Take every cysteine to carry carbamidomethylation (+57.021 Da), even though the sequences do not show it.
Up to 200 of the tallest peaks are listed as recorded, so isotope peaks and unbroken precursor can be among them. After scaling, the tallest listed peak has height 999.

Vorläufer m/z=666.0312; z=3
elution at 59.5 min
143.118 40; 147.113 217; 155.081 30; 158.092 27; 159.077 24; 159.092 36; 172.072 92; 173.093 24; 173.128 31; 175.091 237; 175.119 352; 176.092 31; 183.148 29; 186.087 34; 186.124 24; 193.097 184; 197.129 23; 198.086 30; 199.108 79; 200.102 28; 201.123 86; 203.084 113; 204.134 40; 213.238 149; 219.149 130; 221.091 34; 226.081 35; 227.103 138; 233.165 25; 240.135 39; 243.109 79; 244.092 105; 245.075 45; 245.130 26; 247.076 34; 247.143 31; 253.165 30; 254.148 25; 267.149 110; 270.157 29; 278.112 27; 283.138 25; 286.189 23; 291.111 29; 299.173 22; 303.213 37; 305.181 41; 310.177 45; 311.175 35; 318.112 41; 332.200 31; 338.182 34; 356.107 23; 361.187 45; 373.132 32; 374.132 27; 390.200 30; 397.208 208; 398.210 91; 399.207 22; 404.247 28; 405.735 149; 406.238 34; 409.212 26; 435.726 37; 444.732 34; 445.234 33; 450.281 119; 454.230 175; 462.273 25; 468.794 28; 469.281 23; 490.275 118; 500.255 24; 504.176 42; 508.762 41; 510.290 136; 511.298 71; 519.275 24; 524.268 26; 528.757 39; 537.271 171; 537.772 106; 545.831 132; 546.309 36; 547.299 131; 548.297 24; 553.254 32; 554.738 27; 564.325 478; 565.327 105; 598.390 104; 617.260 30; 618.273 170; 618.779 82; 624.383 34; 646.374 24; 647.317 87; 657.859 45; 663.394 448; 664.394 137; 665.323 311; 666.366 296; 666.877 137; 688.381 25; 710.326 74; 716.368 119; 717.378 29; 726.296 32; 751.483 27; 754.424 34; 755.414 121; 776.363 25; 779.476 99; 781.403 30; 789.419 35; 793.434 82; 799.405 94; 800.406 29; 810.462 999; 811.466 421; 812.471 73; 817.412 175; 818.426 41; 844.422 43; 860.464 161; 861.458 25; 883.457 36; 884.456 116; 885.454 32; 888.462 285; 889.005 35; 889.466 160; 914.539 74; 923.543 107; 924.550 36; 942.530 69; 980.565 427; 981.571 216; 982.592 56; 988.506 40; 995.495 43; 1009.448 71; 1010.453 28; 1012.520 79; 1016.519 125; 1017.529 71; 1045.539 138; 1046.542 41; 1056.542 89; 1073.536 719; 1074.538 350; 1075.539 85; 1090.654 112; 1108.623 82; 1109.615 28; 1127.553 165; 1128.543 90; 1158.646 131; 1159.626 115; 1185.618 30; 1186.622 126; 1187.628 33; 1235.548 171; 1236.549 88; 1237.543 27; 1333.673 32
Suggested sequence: GYLRPETAQGIFVNFKR (99%)
Elemental formula: C92H142N26O24 | Calculated monoisotopic mass: 1995.0690 Da | Error: +1.4 ppm | Backbone bonds with an ion: 13 of 16 | Measured neutral mass: 1995.072 Da | Residues whose order the peaks leave open: G1-Y2, L3-R4, P5-E6
Assignments: 175.119 (y1 +R), 303.213 (y2 +K), 450.281 (y3 +F), 564.325 (y4 +N), 663.394 (y5 +V), 332.200 (y5^2), 810.462 (y6 +F), 405.735 (y6^2), 923.543 (y7 +I), 462.273 (y7^2), 980.565 (y8 +G), 1108.623 (y9 +Q), 221.091 (b2 +GY), 490.275 (b4 +LR), 716.368 (b6 +PE), 817.412 (b7 +T), 409.212 (b7^2), 888.462 (b8 +A), 444.732 (b8^2), 1016.519 (b9 +Q), 508.762 (b9^2), 1073.536 (b10 +G), 537.271 (b10^2), 1186.622 (b11 +I), 1333.673 (b12 +F), 158.092 (y1-NH3), 286.189 (y2-NH3), 547.299 (y4-NH3), 646.374 (y5-NH3), 793.434 (y6-NH3), 546.309 (y9-NH3^2), 203.084 (b2-H2O), 799.405 (b7-H2O), 435.726 (b8-H2O^2), 500.255 (b9-NH3^2), 528.757 (b10-NH3^2), 193.097 (a2), 688.381 (a6), 789.419 (a7), 860.464 (a8), 1045.539 (a10), 155.081 (int TA-H2O), 173.093 (int TA), 186.087 (int QG), 199.108 (int PE-CO), 200.102 (int AQ), 219.149 (int FV-CO), 227.103 (int PE), 247.143 (int FV), 299.173 (int QGI), 361.187 (int FVN), 406.238 (y6^2 isotope), 445.234 (b8^2 isotope), 537.772 (b10^2 isotope), 565.327 (y4 isotope), 664.394 (y5 isotope), 800.406 (b7-H2O isotope), 811.466 (y6 isotope), 812.471 (y6 2nd isotope), 889.466 (b8 isotope), 924.550 (y7 isotope), 981.571 (y8 isotope), 1017.529 (b9 isotope), 1046.542 (a10 isotope), 1074.538 (b10 isotope), 1075.539 (b10 2nd isotope), 1187.628 (b11 isotope)

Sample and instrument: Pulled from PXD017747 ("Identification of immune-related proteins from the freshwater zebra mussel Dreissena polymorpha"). The sample originates from Dreissena polymorpha. Cleavage enzyme: trypsin. Spectrometer: Q Exactive HF.